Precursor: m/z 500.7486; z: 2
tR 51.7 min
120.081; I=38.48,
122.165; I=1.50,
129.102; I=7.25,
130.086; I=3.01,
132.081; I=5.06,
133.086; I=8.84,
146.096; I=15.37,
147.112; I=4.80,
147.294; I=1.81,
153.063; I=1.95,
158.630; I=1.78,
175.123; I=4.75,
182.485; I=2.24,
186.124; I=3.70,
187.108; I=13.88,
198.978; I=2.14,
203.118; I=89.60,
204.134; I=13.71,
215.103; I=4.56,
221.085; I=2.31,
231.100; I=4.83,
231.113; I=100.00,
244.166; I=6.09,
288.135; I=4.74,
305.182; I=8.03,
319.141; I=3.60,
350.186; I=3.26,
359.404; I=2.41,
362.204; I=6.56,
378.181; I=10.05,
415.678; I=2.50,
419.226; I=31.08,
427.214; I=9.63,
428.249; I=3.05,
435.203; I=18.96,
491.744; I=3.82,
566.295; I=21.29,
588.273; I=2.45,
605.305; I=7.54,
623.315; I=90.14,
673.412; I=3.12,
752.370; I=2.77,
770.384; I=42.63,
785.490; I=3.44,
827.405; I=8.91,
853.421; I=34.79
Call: [Delta:H(2)C(2)]-FGFGFGGTGK
Confidence in the match: moderate, 75%
Also possible: another sequence or form [very low, 25%]
Precursor neutral mass: 999.483 Da
Marked peaks:
231.113	b2
623.315	y7
203.118	a2
770.384	y8
120.081	imm. F
419.226	y5
566.295	y6
435.203	b4
146.096	a1
187.108	y2-17
204.134	y2
378.181	b3
827.405	y9
305.182	y3
605.305	y7-18
129.102	y1-18
362.204	y4
147.112	y1
491.744	prec-18^2
186.124	y2-18
319.141	int. GFGG
350.186	a3
130.086	y1-17
752.370	y8-18

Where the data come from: Species listed for the study: Homo sapiens and Rattus norvegicus. The sample: strain: H9c2; material: cardiomyoblast cells, GFP-Trap eluate gel band; genotype: overexpression of human EGFP-G3BP1 (adenovirus); dose: MOI 50; time: 24 h after transduction; medium: DMEM with 10% fetal bovine serum; extract: GFP-Trap pull-down, in-gel trypsin digest; fraction: gel bands a-b (~79 kDa doublet). Digested with trypsin. Data were collected with HCD fragmentation on Orbitrap Fusion Lumos.